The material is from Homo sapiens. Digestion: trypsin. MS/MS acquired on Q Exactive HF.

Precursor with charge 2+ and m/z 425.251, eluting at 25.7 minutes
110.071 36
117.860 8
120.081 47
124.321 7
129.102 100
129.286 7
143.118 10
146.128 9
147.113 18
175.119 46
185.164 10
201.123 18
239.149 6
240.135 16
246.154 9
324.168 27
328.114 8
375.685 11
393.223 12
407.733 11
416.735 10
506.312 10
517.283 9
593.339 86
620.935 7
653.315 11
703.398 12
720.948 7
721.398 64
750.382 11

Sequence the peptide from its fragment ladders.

The neutral mass is 848.487 Da for the 2+ precursor at m/z 425.251.

Here is the y series, read from the C-terminus and starting from water plus a proton (19.018):
y1 175.119: +156.101 = R
y2 246.154: +71.035 = A
y3 393.223: +147.069 = F
y4 506.312: +113.089 = L/I
y5 593.339: +87.027 = S
y6 721.398: +128.059 = Q
Subtract the last y ion from the whole peptide (MH+): 128.10 = K

It matches KQSLFAR, which is 848.487 Da by calculation. Caveat: nothing in these steps tells L from I.

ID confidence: 99%
Assignments: imm F at 120.081 | y(1)+ at 175.119 | SL internal at 201.123 | b(2)-H2O+ at 239.149 | b(2)-NH3+ at 240.135 | y(2)+ at 246.154 | y(3)+ at 393.223 | prec-NH3++ at 416.735 | y(4)+ at 506.312 | y(5)+ at 593.339 | y(6)+ at 721.398